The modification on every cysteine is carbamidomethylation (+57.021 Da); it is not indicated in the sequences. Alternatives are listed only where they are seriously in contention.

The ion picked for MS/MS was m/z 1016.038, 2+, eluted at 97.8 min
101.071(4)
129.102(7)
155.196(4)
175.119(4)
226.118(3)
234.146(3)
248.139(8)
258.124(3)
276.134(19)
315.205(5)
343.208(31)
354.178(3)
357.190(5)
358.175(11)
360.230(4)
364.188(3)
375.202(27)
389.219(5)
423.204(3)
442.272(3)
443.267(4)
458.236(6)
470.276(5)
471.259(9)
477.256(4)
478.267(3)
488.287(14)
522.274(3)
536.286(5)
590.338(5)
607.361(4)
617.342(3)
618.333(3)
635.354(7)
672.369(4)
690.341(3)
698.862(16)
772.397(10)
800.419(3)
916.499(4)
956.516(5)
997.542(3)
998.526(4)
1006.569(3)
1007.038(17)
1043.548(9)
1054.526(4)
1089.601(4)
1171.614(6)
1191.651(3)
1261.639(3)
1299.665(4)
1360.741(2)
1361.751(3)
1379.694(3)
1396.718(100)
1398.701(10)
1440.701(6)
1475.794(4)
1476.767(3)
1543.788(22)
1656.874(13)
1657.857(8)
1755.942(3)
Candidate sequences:
* QFVLFPQQSGNLTIDPAR	very high, 99%
Mods: none
Formula: C92H143N25O27
Matched intensity: 76%
Measured neutral mass: 2030.061 Da
Residues whose order the peaks leave open: Q1-F2, G10-L12, T13-I14, P16-A17
Ions assigned: 175.119 [y1 +R], 343.208 [y3 +PA], 458.236 [y4 +D], 672.369 [y6 +TI], 956.516 [y9 +GNL], 1043.548 [y10 +S], 522.274 [y10^2], 1171.614 [y11 +Q], 1299.665 [y12 +Q], 1396.718 [y13 +P], 698.862 [y13^2], 1543.788 [y14 +F], 772.397 [y14^2], 1656.874 [y15 +L], 1755.942 [y16 +V], 276.134 [b2 +QF], 375.202 [b3 +V], 488.287 [b4 +L], 635.354 [b5 +F], 1379.694 [y13-NH3], 258.124 [b2-H2O], 357.190 [b3-H2O], 358.175 [b3-NH3], 470.276 [b4-H2O], 471.259 [b4-NH3], 617.342 [b5-H2O], 618.333 [b5-NH3], 101.071 [a1], 248.139 [a2], 607.361 [a5], 1007.038 [parent-H2O^2], 226.118 [internal PQ], 354.178 [internal PQQ], 360.230 [internal FVL]

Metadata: For digestion, trypsin was used. The fragmentation method was HCD, and the measurements were made on Orbitrap Exploris 480.